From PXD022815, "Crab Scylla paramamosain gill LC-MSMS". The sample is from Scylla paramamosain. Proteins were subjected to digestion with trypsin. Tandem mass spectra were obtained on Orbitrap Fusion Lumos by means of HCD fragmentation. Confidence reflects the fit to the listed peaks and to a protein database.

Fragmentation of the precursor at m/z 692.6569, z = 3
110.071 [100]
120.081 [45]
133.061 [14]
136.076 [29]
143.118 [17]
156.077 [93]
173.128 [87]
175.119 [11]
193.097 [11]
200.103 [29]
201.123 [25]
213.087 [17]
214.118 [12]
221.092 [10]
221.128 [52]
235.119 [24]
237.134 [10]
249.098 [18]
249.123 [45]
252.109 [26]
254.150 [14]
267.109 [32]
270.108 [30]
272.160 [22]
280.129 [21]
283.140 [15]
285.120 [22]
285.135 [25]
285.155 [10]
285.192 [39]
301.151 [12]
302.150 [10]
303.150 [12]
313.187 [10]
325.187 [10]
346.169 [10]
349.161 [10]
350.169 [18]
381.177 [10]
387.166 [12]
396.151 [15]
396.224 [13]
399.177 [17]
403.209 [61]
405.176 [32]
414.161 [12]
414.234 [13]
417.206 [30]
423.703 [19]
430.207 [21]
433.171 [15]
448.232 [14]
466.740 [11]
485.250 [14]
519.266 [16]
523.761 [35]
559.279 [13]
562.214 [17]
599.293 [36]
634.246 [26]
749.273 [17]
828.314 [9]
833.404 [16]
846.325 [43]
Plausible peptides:
- SLFHNPHVNALPDGYEEH [99%]
Modifications: none
Theoretical neutral mass: 2074.9497 Da
Intensity explained: 64%
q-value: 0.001
Protein: Cytochrome c oxidase subunit (O3P69_009251, A0AAW0T9K8)
Protein's organism: Scylla paramamosain
Precursor neutral mass: 2074.949 Da
Residues whose order the peaks leave open: S1-L2, F3-H4, P6-H7, G14-Y15
Interpreted peaks:
110.071 [100] (immonium H)
120.081 [45] (immonium F)
133.061 [14] (none)
136.076 [29] (immonium Y)
143.118 [17] (none)
156.077 [93] (y1)
173.128 [87] (a2)
175.119 [11] (none)
193.097 [11] (int. GY-CO)
200.103 [29] (none)
201.123 [25] (b2)
213.087 [17] (int. PD)
214.118 [12] (int. VN)
221.092 [10] (int. GY)
221.128 [52] (none)
235.119 [24] (int. PH)
237.134 [10] (int. HV)
249.098 [18] (none)
249.123 [45] (none)
252.109 [26] (int. HN)
254.150 [14] (none)
267.109 [32] (y2-H2O)
270.108 [30] (int. PDG)
272.160 [22] (none)
280.129 [21] (none)
283.140 [15] (none)
285.120 [22] (y2)
285.135 [25] (int. FH)
285.155 [10] (int. VNA)
285.192 [39] (none)
301.151 [12] (none)
302.150 [10] (none)
303.150 [12] (none)
313.187 [10] (none)
325.187 [10] (none)
346.169 [10] (none)
349.161 [10] (int. HNP)
350.169 [18] (none)
381.177 [10] (none)
387.166 [12] (none)
396.151 [15] (y3-H2O)
396.224 [13] (int. NALP)
399.177 [17] (int. FHN)
403.209 [61] (none)
405.176 [32] (none)
414.161 [12] (y3)
414.234 [13] (none)
417.206 [30] (b7++)
423.703 [19] (none)
430.207 [21] (none)
433.171 [15] (int. PDGY)
448.232 [14] (int. NPHV)
466.740 [11] (b8++)
485.250 [14] (b4)
519.266 [16] (int. PHVNA)
523.761 [35] (b9++)
559.279 [13] (b10++)
562.214 [17] (int. PDGYE)
599.293 [36] (b5)
634.246 [26] (y5)
749.273 [17] (y6)
828.314 [9] (y7-H2O)
833.404 [16] (b7)
846.325 [43] (y7)